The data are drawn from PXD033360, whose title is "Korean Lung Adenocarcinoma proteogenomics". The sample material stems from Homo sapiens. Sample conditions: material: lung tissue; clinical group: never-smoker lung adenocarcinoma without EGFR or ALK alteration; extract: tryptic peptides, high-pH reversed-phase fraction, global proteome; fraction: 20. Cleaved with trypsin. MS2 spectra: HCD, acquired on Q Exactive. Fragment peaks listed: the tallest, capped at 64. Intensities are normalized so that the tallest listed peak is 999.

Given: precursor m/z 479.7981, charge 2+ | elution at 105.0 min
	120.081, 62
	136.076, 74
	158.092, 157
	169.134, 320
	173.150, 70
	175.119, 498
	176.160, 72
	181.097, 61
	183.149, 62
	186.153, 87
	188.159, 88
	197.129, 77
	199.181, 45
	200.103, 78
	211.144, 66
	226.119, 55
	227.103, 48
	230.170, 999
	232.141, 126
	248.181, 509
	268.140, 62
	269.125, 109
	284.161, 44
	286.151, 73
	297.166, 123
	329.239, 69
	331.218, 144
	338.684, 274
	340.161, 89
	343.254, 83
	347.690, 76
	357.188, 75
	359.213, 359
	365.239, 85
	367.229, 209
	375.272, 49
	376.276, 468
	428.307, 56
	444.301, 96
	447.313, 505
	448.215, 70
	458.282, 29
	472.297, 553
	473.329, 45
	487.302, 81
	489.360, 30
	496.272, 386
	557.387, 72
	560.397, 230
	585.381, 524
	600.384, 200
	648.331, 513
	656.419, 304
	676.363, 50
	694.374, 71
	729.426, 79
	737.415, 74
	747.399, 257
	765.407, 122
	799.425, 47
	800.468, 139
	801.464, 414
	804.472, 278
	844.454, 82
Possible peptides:
  [+229.1629]-LELAGAR | good, 90%
Modifications: a TMT 6/10/11-plex tag on the N-terminus
Chemical formula: C39[13C]4H76N11[15N]O12
Share of listed intensity explained: 32%
Bonds covered: 5 of 6
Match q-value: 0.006
Source protein: Ubiquitin-associated protein 1-like (UBAP1L, F5GYI3)
Protein positions: 153-159
Residues whose order the peaks leave open: G5-A6
Assignments:
| m/z | ion |
|---|---|
| 230.170 | intact tag |
| 472.297 | b2+ |
| 585.381 | b3+ |
| 175.119 | y1+ |
| 656.419 | b4+ |
| 158.092 | y1-NH3+ |
| 444.301 | a2+ |
| 343.254 | b1+ |
| 487.302 | y5+ |
| 200.103 | AGA internal |
| 357.188 | y4-NH3+ |
| 286.151 | y3-NH3+ |
| 557.387 | a3+ |